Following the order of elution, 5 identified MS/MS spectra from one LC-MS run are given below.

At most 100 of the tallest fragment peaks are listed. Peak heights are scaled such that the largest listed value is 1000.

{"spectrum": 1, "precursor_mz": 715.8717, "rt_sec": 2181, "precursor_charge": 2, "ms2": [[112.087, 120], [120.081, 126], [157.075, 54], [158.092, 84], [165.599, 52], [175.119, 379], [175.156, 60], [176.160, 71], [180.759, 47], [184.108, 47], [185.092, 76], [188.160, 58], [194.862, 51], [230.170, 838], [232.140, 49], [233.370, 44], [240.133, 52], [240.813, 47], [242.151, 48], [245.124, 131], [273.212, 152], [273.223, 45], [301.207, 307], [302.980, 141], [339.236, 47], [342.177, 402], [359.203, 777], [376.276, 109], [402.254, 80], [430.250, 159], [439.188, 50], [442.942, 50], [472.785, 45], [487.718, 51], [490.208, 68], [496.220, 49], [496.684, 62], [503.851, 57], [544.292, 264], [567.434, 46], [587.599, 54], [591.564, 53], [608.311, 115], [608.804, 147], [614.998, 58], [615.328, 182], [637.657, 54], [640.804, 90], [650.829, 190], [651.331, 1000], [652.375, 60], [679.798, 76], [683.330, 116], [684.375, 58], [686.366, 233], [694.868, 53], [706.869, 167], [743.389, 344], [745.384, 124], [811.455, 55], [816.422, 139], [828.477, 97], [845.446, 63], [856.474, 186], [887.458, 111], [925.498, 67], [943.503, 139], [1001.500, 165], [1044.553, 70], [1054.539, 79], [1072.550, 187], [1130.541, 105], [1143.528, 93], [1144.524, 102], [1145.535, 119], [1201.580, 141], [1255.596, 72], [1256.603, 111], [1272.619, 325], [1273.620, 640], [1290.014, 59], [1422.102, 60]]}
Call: (tmt)-AENAAGISEPSR
Match confidence: 99%
Backbone bonds with an ion: 10 of 11 | Order not shown by the fragments: P10-S11
Annotated peaks: 230.170 (whole tag) | 359.203 (y3) | 342.177 (y3-NH3) | 175.119 (y1) | 743.389 (b6) | 301.207 (b1) | 544.292 (b3) | 686.366 (b5) | 1072.550 (b9) | 856.474 (b7) | 615.328 (b4) | 706.869 (precursor-H2O²⁺) | 1001.500 (y10) | 430.250 (b2) | 273.212 (a1) | 816.422 (y8) | 943.503 (b8) | 245.124 (y2-NH3) | 745.384 (y7) | 112.087 (immonium R-NH3) | 887.458 (y9) | 1130.541 (y11) | 828.477 (a7) | 158.092 (y1-NH3) | 402.254 (a2) | 1054.539 (b9-H2O) | 185.092 (int(PS)) | 1044.553 (a9) | 925.498 (b8-H2O) | 242.151 (int(AGI))

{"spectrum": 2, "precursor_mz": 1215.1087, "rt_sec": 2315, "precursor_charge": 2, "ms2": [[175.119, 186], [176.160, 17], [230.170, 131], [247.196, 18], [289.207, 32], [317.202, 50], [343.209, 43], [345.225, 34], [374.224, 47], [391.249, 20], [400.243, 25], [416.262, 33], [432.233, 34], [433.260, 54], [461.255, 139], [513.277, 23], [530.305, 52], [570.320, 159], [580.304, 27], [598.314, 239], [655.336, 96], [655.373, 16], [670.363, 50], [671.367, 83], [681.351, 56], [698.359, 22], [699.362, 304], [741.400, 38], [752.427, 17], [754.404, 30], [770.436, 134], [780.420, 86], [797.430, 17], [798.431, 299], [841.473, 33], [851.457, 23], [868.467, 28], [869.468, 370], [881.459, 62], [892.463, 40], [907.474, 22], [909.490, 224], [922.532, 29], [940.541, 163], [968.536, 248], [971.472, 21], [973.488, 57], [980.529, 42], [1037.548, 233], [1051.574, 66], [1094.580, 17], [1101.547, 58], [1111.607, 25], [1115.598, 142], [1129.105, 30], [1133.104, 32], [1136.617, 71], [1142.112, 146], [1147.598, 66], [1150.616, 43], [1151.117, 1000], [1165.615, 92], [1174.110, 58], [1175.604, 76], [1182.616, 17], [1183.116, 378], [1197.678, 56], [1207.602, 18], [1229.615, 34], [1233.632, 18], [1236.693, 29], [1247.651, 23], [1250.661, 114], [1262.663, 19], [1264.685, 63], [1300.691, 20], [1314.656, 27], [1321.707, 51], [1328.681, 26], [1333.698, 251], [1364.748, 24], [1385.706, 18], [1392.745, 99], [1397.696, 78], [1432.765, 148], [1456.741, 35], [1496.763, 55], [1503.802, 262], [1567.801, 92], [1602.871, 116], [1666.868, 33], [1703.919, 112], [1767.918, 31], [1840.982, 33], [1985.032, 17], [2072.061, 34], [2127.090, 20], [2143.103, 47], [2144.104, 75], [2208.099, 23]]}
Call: (tmt)-SGSHTVAVM(ox)NVGAPAAGM(ox)NAAVR
Match confidence: 99%
Backbone bonds with an ion: 17 of 22 | Order not shown by the fragments: P14-M18, A21-V22
Annotated peaks: 1183.116 (precursor-CH4SO²⁺) | 869.468 (b7) | 699.362 (b5) | 798.431 (b6) | 968.536 (b8) | 598.314 (b4) | 1037.548 (y12-CH4SO) | 909.490 (y10-CH4SO) | 175.119 (y1) | 940.541 (a8) | 570.320 (a4) | 461.255 (b3) | 770.436 (a6) | 230.170 (whole tag) | 1250.661 (y14-CH4SO) | 1392.745 (b13-CH4SO) | 1567.801 (y17-CH4SO) | 1165.615 (b10-CH4SO) | 780.420 (b6-H2O) | 671.367 (a5) | 1397.696 (y15-CH4SO) | 1136.617 (y13-CH4SO) | 1051.574 (b9-CH4SO) | 1264.685 (b11-CH4SO) | 1101.547 (y12) | 973.488 (y10) | 681.351 (b5-H2O) | 1496.763 (y16-CH4SO) | 433.260 (a3) | 530.305 (y5) | 1321.707 (b12-CH4SO) | 670.363 (y7-CH4SO) | 317.202 (b1) | 374.224 (b2) | 980.529 (y11-CH4SO) | 741.400 (y8-CH4SO) | 1456.741 (b13) | 1229.615 (b10) | 345.225 (y3) | 416.262 (y4) | 841.473 (a7) | 1666.868 (y18-CH4SO) | 289.207 (a1) | 1767.918 (y19-CH4SO) | 1314.656 (y14) | 580.304 (b4-H2O) | 1328.681 (b11) | 513.277 (y5-NH3) | 851.457 (b7-H2O) | 1300.691 (a11) | 1385.706 (b12)

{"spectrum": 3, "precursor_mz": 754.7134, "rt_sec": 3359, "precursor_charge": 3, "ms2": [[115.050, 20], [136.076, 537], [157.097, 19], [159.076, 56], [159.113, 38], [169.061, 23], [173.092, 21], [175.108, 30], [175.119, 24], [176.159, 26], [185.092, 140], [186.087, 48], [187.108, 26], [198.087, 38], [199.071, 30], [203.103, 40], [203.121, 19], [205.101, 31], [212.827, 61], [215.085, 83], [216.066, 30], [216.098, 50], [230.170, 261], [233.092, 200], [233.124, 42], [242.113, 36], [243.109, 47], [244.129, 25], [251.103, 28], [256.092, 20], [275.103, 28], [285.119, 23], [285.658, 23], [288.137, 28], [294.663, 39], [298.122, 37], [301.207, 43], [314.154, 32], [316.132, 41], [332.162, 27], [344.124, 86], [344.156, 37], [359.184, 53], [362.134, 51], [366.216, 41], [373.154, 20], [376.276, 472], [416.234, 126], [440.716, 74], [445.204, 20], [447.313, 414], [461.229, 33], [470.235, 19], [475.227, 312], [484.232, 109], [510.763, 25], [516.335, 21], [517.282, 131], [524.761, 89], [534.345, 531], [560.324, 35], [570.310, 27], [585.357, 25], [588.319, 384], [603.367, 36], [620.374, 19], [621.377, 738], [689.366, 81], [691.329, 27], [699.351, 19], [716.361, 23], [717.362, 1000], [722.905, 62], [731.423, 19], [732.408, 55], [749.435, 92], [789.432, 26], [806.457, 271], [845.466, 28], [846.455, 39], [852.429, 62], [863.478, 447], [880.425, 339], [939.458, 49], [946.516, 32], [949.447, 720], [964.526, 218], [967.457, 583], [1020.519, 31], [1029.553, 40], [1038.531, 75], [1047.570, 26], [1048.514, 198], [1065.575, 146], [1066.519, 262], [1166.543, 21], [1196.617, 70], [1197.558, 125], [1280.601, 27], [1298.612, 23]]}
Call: (tmt)-ADTAEYSVMTTGGQSSAK(tmt)
Match confidence: 99%
Backbone bonds with an ion: 17 of 17 | Order not shown by the fragments: none
Annotated peaks: 717.362 (b5) | 621.377 (y4) | 949.447 (b7-H2O) | 967.457 (b7) | 136.076 (immonium Y) | 534.345 (y3) | 376.276 (y1) | 863.478 (y7) | 447.313 (y2) | 588.319 (b4) | 880.425 (b6) | 806.457 (y6) | 1066.519 (b8) | 230.170 (whole tag) | 964.526 (y8) | 233.092 (int(MT)) | 1048.514 (b8-H2O) | 1065.575 (y9) | 185.092 (int(TT-H2O)) | 517.282 (b3) | 416.234 (b2) | 1197.558 (b9) | 749.435 (y5) | 215.085 (int(MT-H2O)) | 689.366 (a5) | 1038.531 (a8) | 1196.617 (y10) | 852.429 (a6) | 159.076 (int(TG)) | 732.408 (y5-NH3) | 216.098 (int(QS)) | 939.458 (a7) | 186.087 (int(GQ)) | 243.109 (int(GGQ)) | 301.207 (b1) | 366.216 (y5-H2O²⁺) | 203.103 (int(TT)) | 846.455 (y7-NH3) | 198.087 (int(QS-H2O)) | 159.113 (int(SV-CO)) | 344.156 (int(TGGQ)) | 603.367 (y4-H2O) | 560.324 (a4) | 314.154 (int(VMT-H2O)) | 946.516 (y8-H2O) | 205.101 (int(MT-CO)) | 175.108 (int(TT-CO)) | 845.466 (y7-H2O) | 251.103 (int(YS)) | 332.162 (int(VMT)) | 570.310 (b4-H2O) | 1280.601 (b10-H2O) | 1047.570 (y9-H2O) | 187.108 (int(SV)) | 789.432 (y6-NH3) | 1298.612 (b10) | 516.335 (y3-H2O) | 173.092 (int(TA)) | 115.050 (int(GG)) | 731.423 (y5-H2O) | 699.351 (b5-H2O)

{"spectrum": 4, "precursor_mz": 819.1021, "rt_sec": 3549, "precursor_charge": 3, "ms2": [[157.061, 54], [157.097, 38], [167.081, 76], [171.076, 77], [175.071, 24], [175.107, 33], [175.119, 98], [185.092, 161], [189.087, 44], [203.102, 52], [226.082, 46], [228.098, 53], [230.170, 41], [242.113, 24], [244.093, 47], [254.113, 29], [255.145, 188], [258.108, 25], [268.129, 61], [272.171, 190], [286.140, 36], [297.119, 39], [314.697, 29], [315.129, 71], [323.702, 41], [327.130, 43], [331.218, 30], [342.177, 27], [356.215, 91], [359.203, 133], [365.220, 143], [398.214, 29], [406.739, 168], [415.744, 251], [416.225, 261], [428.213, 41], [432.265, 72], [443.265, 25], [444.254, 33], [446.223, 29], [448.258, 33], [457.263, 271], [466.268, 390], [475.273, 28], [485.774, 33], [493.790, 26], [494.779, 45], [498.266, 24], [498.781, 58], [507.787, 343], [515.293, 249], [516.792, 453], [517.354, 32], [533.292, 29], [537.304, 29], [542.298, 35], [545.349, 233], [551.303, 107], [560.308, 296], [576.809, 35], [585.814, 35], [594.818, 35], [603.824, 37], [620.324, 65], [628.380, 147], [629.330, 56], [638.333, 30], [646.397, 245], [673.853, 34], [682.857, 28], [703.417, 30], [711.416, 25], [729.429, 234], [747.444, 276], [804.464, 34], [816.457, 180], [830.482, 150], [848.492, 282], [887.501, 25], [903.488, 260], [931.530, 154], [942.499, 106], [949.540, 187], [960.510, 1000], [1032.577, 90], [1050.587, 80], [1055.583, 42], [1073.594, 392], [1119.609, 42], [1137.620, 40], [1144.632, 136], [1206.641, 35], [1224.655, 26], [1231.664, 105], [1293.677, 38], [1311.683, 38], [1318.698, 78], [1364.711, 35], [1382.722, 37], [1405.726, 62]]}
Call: (tmt)-TTITTTTTSSSALGSSTIVGSPR
Match confidence: 99%
Backbone bonds with an ion: 22 of 22 | Order not shown by the fragments: none
Annotated peaks: 960.510 (y10) | 1073.594 (y11) | 848.492 (b6) | 747.444 (b5) | 416.225 (y4) | 903.488 (y9) | 515.293 (y5) | 646.397 (b4) | 729.429 (y7) | 545.349 (b3) | 272.171 (y2) | 255.145 (y2-NH3) | 949.540 (b7) | 816.457 (y8) | 185.092 (int(SP)) | 931.530 (b7-H2O) | 830.482 (b6-H2O) | 628.380 (y6) | 365.220 (y7²⁺) | 1144.632 (y12) | 359.203 (y3) | 942.499 (y10-H2O) | 1231.664 (y13) | 175.119 (y1) | 1032.577 (b8-H2O) | 1050.587 (b8) | 1318.698 (y14) | 171.076 (int(TS-H2O)) | 167.081 (int(SP-H2O)) | 432.265 (b2) | 1405.726 (y15) | 157.061 (int(SS-H2O)) | 203.102 (int(TT)) | 189.087 (int(TS)) | 1055.583 (y11-H2O) | 1119.609 (b9-H2O) | 230.170 (whole tag) | 1137.620 (b9) | 157.097 (int(VG)) | 1311.683 (b11) | 1293.677 (b11-H2O) | 1382.722 (b12) | 1364.711 (b12-H2O) | 1206.641 (b10-H2O) | 175.107 (int(TT-CO)) | 517.354 (a3) | 331.218 (b1) | 398.214 (y4-H2O) | 537.304 (y11²⁺) | 342.177 (y3-NH3) | 1224.655 (b10) | 711.416 (y7-H2O) | 498.266 (y5-NH3) | 175.071 (int(SS)) | 242.113 (int(GSP))

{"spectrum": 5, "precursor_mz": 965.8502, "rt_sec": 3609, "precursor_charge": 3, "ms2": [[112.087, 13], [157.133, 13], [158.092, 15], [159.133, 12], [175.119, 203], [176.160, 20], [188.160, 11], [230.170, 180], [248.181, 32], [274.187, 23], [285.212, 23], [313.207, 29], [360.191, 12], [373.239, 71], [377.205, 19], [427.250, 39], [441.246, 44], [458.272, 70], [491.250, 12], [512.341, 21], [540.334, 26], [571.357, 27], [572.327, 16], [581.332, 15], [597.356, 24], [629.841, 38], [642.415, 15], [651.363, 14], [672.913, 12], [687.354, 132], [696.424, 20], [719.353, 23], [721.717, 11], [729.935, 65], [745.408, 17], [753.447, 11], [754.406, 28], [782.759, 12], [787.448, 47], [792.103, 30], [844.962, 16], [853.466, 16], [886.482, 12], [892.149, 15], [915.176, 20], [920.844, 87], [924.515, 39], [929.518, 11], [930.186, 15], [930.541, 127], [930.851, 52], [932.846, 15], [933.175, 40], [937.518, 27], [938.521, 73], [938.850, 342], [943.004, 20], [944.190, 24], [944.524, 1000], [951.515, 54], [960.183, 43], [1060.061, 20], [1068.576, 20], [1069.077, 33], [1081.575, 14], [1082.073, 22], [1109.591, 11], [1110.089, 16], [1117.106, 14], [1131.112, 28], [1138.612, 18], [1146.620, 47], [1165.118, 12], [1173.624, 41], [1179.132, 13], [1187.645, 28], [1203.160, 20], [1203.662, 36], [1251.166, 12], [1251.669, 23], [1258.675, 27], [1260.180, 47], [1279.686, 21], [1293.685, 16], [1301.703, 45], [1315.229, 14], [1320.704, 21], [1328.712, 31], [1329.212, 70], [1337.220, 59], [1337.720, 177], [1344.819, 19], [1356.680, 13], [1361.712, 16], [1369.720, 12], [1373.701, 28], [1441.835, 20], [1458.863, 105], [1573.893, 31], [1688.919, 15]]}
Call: (tmt)-M(ox)NLGVGAYRDDNGK(tmt)PYVLPSVR
Match confidence: 99%
Backbone bonds with an ion: 13 of 21 | Order not shown by the fragments: G4-V5, G6-R9, G13-K14, P15-V17, P19-S20
Annotated peaks: 944.524 (precursor-CH4SO³⁺) | 175.119 (y1) | 230.170 (whole tag) | 930.541 (y8) | 1458.863 (y11) | 458.272 (y4) | 729.935 (y11²⁺) | 1146.620 (y19²⁺) | 1260.180 (y21²⁺) | 787.448 (y12²⁺) | 441.246 (y4-NH3) | 960.183 (precursor-NH3³⁺) | 427.250 (b2-CH4SO) | 1203.662 (y20²⁺ 13C) | 1069.077 (y17²⁺ 13C) | 1573.893 (y12) | 1373.701 (b11-CH4SO) | 571.357 (y5) | 1258.675 (b10-CH4SO) | 540.334 (b3-CH4SO) | 597.356 (b4-CH4SO) | 719.353 (b11²⁺) | 1251.669 (y21-NH3²⁺) | 274.187 (y2) | 512.341 (int(GK(tmt)P)) | 696.424 (b5-CH4SO) | 1203.160 (y20²⁺) | 1068.576 (y17²⁺) | 1441.835 (y11-NH3) | 1060.061 (y17-NH3²⁺) | 1344.819 (y10) | 377.205 (b1) | 1110.089 (y18-NH3²⁺ 13C) | 844.962 (y13²⁺) | 158.092 (y1-NH3) | 1688.919 (y13) | 112.087 (immonium R-NH3) | 491.250 (b2) | 360.191 (int(PYV)) | 1251.166 (y21-H2O²⁺) | 672.913 (y10²⁺) | 1109.591 (y18-NH3²⁺) | 753.447 (b6-CH4SO)

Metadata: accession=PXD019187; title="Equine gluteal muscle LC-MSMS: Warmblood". Source species: Equus caballus. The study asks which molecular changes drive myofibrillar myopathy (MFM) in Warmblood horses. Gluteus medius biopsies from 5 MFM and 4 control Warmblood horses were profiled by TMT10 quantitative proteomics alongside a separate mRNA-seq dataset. Sample conditions: strain: Warmblood; material: gluteus medius muscle; mixed groups: myofibrillar myopathy and control horses in one TMT10 set; extract: RIPA buffer protein extract, tryptic peptides. Cleaved with trypsin. The spectra were recorded on Q Exactive HF.